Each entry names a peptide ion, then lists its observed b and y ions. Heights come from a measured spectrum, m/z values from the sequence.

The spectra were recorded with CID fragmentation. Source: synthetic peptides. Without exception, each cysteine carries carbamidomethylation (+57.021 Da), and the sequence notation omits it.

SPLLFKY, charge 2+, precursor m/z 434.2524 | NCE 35
457.245   100.00% y3
390.736   85.99% y6^2
570.329   74.02% y4
411.260   66.02% b4
683.413   66.02% y5
686.424   58.01% b6
182.081   47.00% y1
298.176   45.00% b3
558.329   35.01% b5
342.210   33.01% y5^2
185.092   25.00% b2
310.176   18.01% y2
343.715   14.00% b6^2
780.465   2.00% y6

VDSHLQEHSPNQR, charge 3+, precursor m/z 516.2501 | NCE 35
498.236   100.00% y8^2
439.194   76.75% b4
666.824   65.14% y11^2
601.305   39.54% y5
473.723   37.21% b8^2
680.336   34.89% b6
724.337   34.89% y12^2
554.778   25.59% y9^2
623.308   23.27% y10^2
369.686   9.30% y6^2
809.379   9.30% b7
175.119   6.98% y1
215.103   6.98% b2
257.640   6.98% y4^2
301.156   6.98% y5^2
552.278   6.98% b5
686.816   6.98% b12^2
417.220   4.65% y3
434.207   4.65% y7^2
738.364   4.65% y6
302.135   2.33% b3
946.438   2.33% b8

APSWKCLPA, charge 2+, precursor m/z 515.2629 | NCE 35
470.739   100.00% b8^2
843.418   50.98% b7
479.744   37.01% y8^2
187.108   29.00% y2
422.213   12.00% b7^2
861.429   11.00% y7
431.218   7.00% y7^2
588.317   6.00% y5
774.397   4.00% y6
169.097   3.00% b2
256.129   3.00% b3
300.192   3.00% y3
442.208   3.00% b4
387.702   2.00% y6^2
570.303   2.00% b5
730.334   2.00% b6
460.222   1.00% y4

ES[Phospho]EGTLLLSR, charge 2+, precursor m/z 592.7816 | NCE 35
375.235   100.00% y3
488.319   73.00% y4
262.151   64.99% y2
584.160   52.00% b5
601.403   29.00% y5
759.472   10.00% y7
702.451   6.00% y6
175.119   4.00% y1
528.260   4.00% y9^2
888.515   4.00% y8
444.761   3.00% y8^2
426.091   2.00% b3
483.112   2.00% b4
380.240   1.00% y7^2
810.328   1.00% b7
923.412   1.00% b8

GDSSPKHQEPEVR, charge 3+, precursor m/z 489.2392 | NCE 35
500.283   100.00% y4
596.765   68.99% b11^2
274.187   66.02% y2
647.331   60.99% y11^2
560.299   60.01% y9^2
603.815   37.99% y10^2
483.717   33.01% b9^2
250.645   25.00% y4^2
629.325   23.00% y5
419.196   17.00% b8^2
403.230   15.00% y3
379.196   13.00% y6^2
447.725   11.00% y7^2
173.056   8.00% b2
894.443   8.00% y7
175.119   7.00% y1
709.326   7.00% b7
757.384   7.00% y6
511.773   6.00% y8^2
260.088   5.00% b3
347.120   4.00% b4
444.173   4.00% b5
966.428   4.00% b9
355.167   3.00% b7^2
532.244   3.00% b10^2
646.299   3.00% b12^2
572.267   2.00% b6
837.385   1.00% b8